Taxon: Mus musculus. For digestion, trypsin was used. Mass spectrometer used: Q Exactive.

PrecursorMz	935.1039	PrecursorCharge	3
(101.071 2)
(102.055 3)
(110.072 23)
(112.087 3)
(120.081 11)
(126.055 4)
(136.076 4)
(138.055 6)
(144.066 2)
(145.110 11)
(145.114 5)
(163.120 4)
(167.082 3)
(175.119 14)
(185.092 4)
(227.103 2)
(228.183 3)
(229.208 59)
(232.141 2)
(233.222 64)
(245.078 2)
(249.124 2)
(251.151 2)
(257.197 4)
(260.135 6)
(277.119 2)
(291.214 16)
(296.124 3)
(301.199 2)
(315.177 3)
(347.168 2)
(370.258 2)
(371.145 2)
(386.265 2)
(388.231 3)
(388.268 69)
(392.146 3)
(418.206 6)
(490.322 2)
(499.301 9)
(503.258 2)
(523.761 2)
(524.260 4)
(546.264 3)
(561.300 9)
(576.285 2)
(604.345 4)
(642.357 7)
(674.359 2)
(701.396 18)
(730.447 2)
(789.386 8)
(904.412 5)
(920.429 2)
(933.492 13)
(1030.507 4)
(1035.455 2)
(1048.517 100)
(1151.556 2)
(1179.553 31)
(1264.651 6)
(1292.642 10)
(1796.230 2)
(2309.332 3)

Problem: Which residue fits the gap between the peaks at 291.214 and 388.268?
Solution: With a residue mass of 97.053, proline (P) matches the gap of 97.054.

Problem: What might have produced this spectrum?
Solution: [iTRAQ4plex]-DSAQK[iTRAQ4plex]DDMIFEDC[Methylthio]GNVPSEPK[iTRAQ4plex], high, 99%

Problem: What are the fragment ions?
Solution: {"imm. Q": 101.071, "imm. E": 102.055, "imm. F": 120.081, "whole tag": 145.110, "int(PS-H2O)": 167.082, "int(PS)": 185.092, "int(EP)": 227.103, "a1": 232.141, "int(ED)": 245.078, "int(FE-CO)": 249.124, "b1": 260.135, "int(FE)": 277.119, "y1": 291.214, "b2": 347.168, "y2-H2O": 370.258, "int(K[iTRAQ4plex]D)": 388.231, "y2": 388.268, "int(FED)": 392.146, "b3": 418.206, "y3-H2O": 499.301, "int(K[iTRAQ4plex]DD)": 503.258, "b4": 546.264, "y4": 604.345, "y5": 701.396, "b6": 933.492, "b7-H2O": 1030.507, "b7": 1048.517, "a8": 1151.556, "b8": 1179.553, "a9": 1264.651, "b9": 1292.642}